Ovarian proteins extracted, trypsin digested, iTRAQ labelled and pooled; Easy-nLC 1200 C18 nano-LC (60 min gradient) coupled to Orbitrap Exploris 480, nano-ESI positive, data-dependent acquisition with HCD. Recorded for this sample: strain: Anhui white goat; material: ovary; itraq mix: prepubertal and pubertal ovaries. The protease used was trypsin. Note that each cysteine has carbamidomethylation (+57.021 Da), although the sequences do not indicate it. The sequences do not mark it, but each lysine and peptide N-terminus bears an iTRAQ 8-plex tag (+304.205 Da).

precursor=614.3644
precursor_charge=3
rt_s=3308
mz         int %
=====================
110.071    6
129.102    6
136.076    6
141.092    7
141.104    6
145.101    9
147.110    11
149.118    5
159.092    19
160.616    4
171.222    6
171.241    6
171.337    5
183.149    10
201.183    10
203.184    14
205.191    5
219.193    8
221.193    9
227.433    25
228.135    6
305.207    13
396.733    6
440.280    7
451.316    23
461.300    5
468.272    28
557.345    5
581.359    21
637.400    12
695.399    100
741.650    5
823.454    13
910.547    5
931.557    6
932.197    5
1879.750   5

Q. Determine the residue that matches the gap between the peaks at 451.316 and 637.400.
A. Between the peaks lies a gap of 186.084, matching tryptophan (W), for which the residue mass is 186.079.

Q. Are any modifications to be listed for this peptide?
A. Negative.

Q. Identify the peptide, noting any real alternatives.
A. {"YLNPLLGEWK": "99%"}

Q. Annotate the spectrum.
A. Y immonium at 136.076; W immonium at 159.092; internal LN at 228.135; a1 at 440.280; y1 at 451.316; b1 at 468.272; b2 at 581.359; y2 at 637.400; b3 at 695.399; y4 at 823.454